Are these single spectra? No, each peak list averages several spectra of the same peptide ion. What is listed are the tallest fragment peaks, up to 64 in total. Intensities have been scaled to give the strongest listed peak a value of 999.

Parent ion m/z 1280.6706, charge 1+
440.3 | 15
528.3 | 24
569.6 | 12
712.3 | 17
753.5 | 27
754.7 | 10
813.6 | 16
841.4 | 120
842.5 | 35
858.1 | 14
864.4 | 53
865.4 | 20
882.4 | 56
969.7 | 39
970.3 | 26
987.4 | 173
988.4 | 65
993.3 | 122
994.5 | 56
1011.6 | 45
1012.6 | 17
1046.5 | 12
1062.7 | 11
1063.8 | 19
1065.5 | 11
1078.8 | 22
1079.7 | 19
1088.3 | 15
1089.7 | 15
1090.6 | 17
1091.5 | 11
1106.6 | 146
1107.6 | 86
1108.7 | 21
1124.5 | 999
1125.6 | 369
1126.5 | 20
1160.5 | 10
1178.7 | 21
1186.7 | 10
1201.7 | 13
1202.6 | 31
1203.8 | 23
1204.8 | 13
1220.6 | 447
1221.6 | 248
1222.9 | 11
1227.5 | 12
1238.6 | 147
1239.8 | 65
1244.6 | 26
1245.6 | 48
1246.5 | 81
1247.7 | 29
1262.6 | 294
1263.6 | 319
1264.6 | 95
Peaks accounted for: 753.5 y_6+, 841.4 b_7+, 842.5 b_7+ 13C, 1011.6 y_8+, 1012.6 y_8+ 13C, 1106.6 b_9+, 1107.6 b_9+ 13C, 1262.6 precursor-H2O+, 1263.6 precursor-NH3+
Candidate peptides:
1) LREEIAEQHR (confident, 99%)
Mods: none
Elemental formula: C53H89N19O18
Calculated monoisotopic mass: 1279.6633 Da
Backbone bonds with an ion: 4 of 9
Taxon: Escherichia coli
Residues whose order the peaks leave open: L1-R2, I5-E7, Q8-H9

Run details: The sample analysed here came from Escherichia coli. Fragmentation | CID. Low-resolution MS/MS; allow 0.5 m/z on fragment masses.